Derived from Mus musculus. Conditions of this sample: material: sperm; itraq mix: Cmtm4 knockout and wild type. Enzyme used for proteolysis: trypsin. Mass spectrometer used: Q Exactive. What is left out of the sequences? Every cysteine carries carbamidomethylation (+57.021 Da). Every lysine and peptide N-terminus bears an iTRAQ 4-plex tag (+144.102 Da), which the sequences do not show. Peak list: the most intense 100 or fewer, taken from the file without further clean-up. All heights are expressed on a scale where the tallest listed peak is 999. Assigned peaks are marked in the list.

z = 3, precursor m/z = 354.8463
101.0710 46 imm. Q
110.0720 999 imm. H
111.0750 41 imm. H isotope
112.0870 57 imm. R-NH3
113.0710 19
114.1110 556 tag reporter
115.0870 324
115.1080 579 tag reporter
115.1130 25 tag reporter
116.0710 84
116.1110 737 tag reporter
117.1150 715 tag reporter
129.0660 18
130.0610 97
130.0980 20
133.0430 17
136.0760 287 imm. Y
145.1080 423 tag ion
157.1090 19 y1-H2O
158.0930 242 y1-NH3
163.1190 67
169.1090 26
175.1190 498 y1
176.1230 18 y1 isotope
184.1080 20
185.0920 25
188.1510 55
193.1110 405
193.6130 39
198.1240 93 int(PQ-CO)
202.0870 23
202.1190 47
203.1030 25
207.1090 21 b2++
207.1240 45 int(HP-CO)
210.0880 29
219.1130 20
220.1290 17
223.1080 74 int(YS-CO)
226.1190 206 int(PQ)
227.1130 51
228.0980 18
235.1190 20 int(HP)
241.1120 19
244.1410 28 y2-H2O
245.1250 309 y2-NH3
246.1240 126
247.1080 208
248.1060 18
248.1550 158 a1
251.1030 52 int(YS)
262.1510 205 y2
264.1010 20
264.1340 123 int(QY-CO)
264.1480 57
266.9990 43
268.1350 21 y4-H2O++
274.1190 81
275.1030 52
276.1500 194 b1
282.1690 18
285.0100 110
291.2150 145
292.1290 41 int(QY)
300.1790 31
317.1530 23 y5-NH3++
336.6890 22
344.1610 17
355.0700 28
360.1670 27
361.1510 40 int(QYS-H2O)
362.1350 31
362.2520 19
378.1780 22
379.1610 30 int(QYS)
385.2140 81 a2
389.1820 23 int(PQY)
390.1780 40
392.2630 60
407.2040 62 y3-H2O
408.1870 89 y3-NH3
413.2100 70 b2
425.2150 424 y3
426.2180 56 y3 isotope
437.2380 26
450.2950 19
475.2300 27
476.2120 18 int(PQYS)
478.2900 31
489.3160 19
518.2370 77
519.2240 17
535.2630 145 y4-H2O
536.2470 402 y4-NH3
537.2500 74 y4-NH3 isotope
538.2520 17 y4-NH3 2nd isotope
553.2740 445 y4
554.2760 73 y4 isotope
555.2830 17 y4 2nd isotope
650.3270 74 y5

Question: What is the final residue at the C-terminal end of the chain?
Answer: R, arginine.

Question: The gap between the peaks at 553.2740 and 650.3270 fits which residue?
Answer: The observed gap, 97.0530, agrees with the residue mass of proline (P), 97.0528.

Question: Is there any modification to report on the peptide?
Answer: No, there is none to report.

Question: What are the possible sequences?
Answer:
* MHPQYSR | confident

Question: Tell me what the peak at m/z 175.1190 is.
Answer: What appears at m/z 175.1190 is y1, namely the last residue (R), charge 1+.